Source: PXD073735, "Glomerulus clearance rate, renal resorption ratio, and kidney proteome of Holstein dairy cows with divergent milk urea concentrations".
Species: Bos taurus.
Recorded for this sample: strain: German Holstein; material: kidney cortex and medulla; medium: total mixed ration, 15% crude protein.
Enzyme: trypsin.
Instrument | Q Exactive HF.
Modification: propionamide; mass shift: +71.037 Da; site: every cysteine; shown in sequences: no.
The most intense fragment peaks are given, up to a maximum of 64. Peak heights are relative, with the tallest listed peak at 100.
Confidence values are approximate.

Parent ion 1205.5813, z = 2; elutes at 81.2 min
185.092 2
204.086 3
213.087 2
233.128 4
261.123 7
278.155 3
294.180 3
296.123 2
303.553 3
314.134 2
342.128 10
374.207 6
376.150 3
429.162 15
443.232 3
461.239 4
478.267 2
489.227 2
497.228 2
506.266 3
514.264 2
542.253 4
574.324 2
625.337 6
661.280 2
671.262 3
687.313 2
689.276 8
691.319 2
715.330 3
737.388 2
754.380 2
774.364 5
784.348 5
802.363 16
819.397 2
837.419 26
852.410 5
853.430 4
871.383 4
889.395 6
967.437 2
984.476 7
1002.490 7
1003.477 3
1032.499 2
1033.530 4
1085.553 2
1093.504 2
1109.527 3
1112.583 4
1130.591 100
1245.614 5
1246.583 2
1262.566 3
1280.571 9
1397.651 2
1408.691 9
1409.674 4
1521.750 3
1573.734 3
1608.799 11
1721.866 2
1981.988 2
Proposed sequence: SPEDPYLSIYDPPVPDFTVMK
ID confidence: firm
Other contenders: none close
Modifications: none
Elemental formula: C112H164N22O35S
Calculated mass: 2409.1450 Da
Share of listed intensity explained: 84%
Backbone bonds with an ion: 14 of 20
Protein: Mannose-6-phosphate isomerase (MPI, Q3SZI0)
Location: 329-349
Taxon: Bos taurus
Observed mass: 2409.148 Da
Order not shown by the fragments: S1-P2, P5-Y6, P13-V14, P15-D16, T18-V19, M20-K21
Labelled peaks:
y10 1130.591
y7 837.419
b7 802.363
b4 429.162
y14 1608.799
int PED 342.128
y12 1408.691
b11 1280.571
b6 689.276
b9 1002.490
y2-NH3 261.123
b9-H2O 984.476
y5 625.337
b8 889.395
int PYL 374.207
y11 1245.614
a7 774.364
b7-H2O 784.348
y10-H2O 1112.583
y4-NH3 461.239
b8-H2O 871.383
y9 1033.530
y2 278.155
int DPY 376.150
int PEDPYL 715.330
b14 1573.734
int PPV 294.180
y13 1521.750
b6-H2O 671.262
b11-H2O 1262.566
b2 185.092
int DP 213.087
b3 314.134
y15 1721.866
a6 661.280
y4 478.267
int PYLSI 574.324
y7-H2O 819.397
int PYLSIY 737.388
y17 1981.988
b3-H2O 296.123